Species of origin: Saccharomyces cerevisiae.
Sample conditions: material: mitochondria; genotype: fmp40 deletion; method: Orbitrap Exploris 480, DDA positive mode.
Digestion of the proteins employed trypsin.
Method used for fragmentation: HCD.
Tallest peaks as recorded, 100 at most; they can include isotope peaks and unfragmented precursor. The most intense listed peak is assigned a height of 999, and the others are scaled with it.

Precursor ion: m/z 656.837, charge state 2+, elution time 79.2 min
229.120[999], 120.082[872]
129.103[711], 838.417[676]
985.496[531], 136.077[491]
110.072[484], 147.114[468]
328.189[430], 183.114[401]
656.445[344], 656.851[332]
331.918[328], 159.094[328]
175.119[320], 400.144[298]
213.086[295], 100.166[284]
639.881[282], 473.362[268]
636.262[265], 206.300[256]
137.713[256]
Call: IDVFYDLWNK
Chance of being right: 90%
Modified residues: none | Formula: C64H89N13O17 | Bonds covered: 4 of 9 | Source protein: COX3 mRNA-specific translational activator PET494 (PET494, P07390) | Residues: 243-252 | Precursor neutral mass: 1311.659 Da
Ion assignments: y1 147.114, y6 838.417, y7 985.496, b2 229.120, b3 328.189, y1-H2O 129.103, immonium F 120.082, immonium Y 136.077, immonium W 159.094